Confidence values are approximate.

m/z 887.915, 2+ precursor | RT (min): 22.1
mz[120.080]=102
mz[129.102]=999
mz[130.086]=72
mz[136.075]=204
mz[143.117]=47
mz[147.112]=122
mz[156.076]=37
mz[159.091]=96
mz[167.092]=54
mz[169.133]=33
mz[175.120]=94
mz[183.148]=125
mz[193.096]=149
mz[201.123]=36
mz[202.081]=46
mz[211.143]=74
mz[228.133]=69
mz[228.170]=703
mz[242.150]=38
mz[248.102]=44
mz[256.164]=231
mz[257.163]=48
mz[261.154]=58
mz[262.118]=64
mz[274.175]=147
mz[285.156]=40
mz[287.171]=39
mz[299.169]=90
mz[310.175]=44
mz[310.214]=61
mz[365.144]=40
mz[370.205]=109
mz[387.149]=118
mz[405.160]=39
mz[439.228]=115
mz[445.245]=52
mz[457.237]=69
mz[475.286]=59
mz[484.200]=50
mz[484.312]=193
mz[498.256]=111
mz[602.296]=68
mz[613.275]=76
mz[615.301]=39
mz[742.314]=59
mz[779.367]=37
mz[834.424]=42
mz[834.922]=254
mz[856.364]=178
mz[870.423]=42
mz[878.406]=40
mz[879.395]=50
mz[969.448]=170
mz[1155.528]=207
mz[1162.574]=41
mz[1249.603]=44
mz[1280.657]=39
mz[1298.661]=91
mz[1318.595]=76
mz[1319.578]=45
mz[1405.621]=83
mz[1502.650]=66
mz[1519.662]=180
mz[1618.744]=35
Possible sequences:
* [Carbamidomethyl]-VVNSYWLNEDSTYK, probability 80%
Observed mass: 1773.815 Da
Interpreted peaks:
147.112,y1
310.175,y2
498.256,y4
613.275,y5
742.314,y6
856.364,y7
969.448,y8
1155.528,y9
1318.595,y10
1405.621,y11
1519.662,y12
1618.744,y13
256.164,b2
370.205,b3
457.237,b4
130.086,y1-NH3
1502.650,y12-NH3
439.228,b4-H2O
602.296,b5-H2O
129.102,a1
228.170,a2
879.395,parent-NH3++
202.081,int NS
228.133,int LN
365.144,int NSY
136.075,Imm-Y
159.091,Imm-W

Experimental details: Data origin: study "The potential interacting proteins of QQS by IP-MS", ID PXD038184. Organism of origin: Arabidopsis thaliana. Sample details: material: anthers; time: flower stage 12-15; extract: immunoprecipitate. Cleaved with trypsin. Spectra were acquired by HCD fragmentation; the instrument was LTQ.